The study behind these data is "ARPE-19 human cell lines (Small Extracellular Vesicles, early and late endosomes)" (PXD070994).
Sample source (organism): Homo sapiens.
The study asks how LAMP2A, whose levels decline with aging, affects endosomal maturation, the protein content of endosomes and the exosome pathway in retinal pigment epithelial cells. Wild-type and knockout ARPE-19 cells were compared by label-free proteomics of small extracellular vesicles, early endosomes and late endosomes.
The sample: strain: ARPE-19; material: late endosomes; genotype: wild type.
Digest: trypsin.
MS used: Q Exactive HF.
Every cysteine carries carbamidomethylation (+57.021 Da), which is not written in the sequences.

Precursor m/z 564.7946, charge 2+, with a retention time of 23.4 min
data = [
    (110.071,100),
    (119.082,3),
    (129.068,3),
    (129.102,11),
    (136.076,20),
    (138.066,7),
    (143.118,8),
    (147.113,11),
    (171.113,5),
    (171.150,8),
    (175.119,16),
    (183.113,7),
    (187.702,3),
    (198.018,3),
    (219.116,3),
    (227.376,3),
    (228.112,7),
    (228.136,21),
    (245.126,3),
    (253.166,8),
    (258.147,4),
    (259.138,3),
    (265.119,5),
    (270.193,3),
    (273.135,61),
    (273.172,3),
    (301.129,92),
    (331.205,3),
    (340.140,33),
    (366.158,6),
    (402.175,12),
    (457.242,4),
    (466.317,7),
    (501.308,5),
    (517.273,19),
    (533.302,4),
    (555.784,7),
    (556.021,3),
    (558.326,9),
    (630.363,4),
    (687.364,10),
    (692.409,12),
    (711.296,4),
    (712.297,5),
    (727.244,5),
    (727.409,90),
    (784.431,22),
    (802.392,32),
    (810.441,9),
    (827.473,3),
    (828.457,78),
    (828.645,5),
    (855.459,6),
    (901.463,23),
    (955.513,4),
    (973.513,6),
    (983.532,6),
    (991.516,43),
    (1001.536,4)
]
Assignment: HYTPLPSASR 0.99
Calculated mass: 1127.5724 Da
Intensity explained: 62%
Backbone bonds with an ion: 5 of 9
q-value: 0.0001
Protein match: Leucine-rich melanocyte differentiation-associated protein (LRMDA, Q9H2I8)
Protein positions: 157-166
Organism: Homo sapiens
Observed mass: 1127.575 Da
Order not shown by the fragments: P4-L5, P6-S9
Peak identities: 110.071 [immonium H], 136.076 [immonium Y], 175.119 [y1], 245.126 [y2-NH3], 259.138 [y5 2+], 265.119 [YT internal], 273.135 [a2], 301.129 [b2], 402.175 [b3], 517.273 [y5], 555.784 [precursor-H2O 2+], 727.409 [y7], 810.441 [y8-H2O], 828.457 [y8], 973.513 [y9-H2O], 991.516 [y9]